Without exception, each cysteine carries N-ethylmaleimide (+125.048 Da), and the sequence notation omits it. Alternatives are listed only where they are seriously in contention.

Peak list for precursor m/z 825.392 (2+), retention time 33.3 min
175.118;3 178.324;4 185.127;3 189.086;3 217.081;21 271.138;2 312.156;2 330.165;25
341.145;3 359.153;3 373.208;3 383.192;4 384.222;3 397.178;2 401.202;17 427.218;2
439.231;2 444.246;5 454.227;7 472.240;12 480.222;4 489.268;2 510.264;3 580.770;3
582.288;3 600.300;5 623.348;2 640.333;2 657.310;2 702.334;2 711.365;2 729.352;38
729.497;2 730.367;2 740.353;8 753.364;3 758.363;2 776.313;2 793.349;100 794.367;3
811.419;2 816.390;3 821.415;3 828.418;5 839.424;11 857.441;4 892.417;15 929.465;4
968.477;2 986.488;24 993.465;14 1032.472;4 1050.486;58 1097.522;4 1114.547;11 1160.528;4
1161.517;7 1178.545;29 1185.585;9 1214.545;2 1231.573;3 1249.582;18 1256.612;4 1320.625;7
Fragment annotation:
793.35 → y7
1050.49 → y10
729.35 → y7-CH4SO
1178.55 → y11
330.17 → b3
986.49 → y10-CH4SO
217.08 → b2
1249.58 → y12
401.20 → b4
892.42 → y8
993.47 → y9
472.24 → b5
1114.55 → y11-CH4SO
839.42 → b9-H2O
1185.59 → y12-CH4SO
740.35 → b8-H2O
1320.63 → y13
454.23 → b5-H2O
1161.52 → y11-NH3
828.42 → y8-CH4SO
600.30 → b6
444.25 → a5
1256.61 → y13-CH4SO
1032.47 → y10-H2O
929.47 → y9-CH4SO
383.19 → b4-H2O
480.22 → y4
857.44 → b9
1160.53 → y11-H2O
185.13 → internal-LA
373.21 → a4
189.09 → a2
582.29 → b6-H2O
384.22 → internal-LAAQ
580.77 → y11-H2O²⁺
1231.57 → y12-H2O
175.12 → y1
816.39 → prec-H2O²⁺
758.36 → b8
776.31 → y7-NH3
271.14 → internal-AAQ
730.37 → a8
312.16 → b3-H2O
What it could be:
  SELAAQGTVPSESAM[Oxidation]R (99%)
PTMs: oxidation on M15
Theoretical neutral mass: 1648.7726 Da
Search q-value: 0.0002

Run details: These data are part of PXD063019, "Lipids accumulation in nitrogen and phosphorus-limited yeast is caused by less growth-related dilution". Species in the dataset: Yarrowia lipolytica and Rhodotorula toruloides. Sample conditions: strain: IFO0880; material: cells; method: label-free data-dependent acquisition, Orbitrap Fusion Lumos. Cleaved with trypsin. Fragmentation was done with HCD.